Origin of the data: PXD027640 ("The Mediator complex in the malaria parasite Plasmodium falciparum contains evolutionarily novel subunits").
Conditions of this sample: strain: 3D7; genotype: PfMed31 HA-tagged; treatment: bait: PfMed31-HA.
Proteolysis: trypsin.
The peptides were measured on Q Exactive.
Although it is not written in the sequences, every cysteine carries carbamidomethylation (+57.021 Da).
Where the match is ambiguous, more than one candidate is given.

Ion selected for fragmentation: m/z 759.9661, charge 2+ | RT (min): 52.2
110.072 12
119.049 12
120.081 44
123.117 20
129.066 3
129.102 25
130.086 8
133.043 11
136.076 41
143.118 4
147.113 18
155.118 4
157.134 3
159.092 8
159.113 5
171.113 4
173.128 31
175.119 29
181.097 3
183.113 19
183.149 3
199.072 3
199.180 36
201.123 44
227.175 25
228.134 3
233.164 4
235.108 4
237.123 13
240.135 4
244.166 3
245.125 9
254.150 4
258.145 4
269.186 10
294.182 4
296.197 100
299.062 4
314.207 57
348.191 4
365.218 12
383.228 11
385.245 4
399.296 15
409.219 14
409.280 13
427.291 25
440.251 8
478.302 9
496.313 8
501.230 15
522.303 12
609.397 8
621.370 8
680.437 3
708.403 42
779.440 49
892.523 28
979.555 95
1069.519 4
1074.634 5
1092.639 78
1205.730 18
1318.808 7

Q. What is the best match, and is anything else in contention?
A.
* ISLILSLASVIFSR (prob. 99%)

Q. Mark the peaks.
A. F immonium at 120.081, a2 at 173.128, y1 at 175.119, b2-H2O at 183.113, int LI-CO at 199.180, b2 at 201.123, int LI at 227.175, int FS at 235.108, int ASV-H2O at 240.135, y2-NH3 at 245.125, int ASV at 258.145, b3-H2O at 296.197, b3 at 314.207, int IFS at 348.191, int LSLA at 385.245, a4 at 399.296, y3 at 409.219, b4-H2O at 409.280, b4 at 427.291, y4 at 522.303, b6-H2O at 609.397, y5 at 621.370, y6 at 708.403, y7 at 779.440, y8 at 892.523, y9 at 979.555, y10-H2O at 1074.634, y10 at 1092.639, y11 at 1205.730, y12 at 1318.808

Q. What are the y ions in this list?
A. y1, y3, y4, y5, y6, y7, y8, y9, y10, y11 and y12.

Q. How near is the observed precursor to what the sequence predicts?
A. Error in ppm: -0.3 (calculated m/z 759.9663).

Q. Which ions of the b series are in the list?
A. b2, b3 and b4.